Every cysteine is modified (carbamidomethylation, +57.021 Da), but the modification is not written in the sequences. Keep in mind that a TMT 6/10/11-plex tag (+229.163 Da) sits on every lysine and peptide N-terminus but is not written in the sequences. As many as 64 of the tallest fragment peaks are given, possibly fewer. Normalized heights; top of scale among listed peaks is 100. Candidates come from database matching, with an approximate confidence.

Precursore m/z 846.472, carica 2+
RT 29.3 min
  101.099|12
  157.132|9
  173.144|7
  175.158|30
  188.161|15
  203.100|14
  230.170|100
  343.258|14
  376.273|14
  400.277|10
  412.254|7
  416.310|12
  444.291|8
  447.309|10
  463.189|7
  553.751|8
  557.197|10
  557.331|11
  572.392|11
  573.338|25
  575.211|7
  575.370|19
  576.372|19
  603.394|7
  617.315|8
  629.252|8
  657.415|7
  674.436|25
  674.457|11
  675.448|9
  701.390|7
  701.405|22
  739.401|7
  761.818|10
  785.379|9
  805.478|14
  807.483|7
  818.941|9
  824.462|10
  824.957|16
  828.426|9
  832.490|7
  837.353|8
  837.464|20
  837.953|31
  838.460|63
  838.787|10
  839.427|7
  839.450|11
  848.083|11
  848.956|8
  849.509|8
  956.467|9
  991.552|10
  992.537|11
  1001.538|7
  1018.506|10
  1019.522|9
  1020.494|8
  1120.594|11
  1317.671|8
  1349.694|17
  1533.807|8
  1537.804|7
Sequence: ITEQGEMVQAK
Posterior probability: 0.99
Modifications: only the fixed ones
Theoretical neutral mass: 1690.9330 Da
Backbone bonds with an ion: 8 of 10
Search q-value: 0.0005
Fragment matches:
- tag ion, 230.170
- b1, 343.258
- y1, 376.273
- a2, 416.310
- y2, 447.309
- b3, 573.338
- y3, 575.370
- y4-NH3, 657.415
- y4, 674.436
- b4, 701.405
- y5, 805.478
- p-H2O²⁺, 837.464
- p-NH3²⁺, 837.953
- p-NH3²⁺ iso1, 838.460
- y7, 991.552
- b7, 1018.506
- y10, 1349.694

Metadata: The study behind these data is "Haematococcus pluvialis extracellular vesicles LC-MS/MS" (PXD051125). Sample conditions: organism: Haematococcus pluvialis; material: extracellular vesicles from culture medium; treatment: high light (350 µmol/m2/s) and sodium acetate (45 mM) stress; extract: exosome protein extraction kit, tryptic peptides; method: TMT labelling, HPLC fractionation, LC-MS/MS. The enzyme used for digestion was trypsin.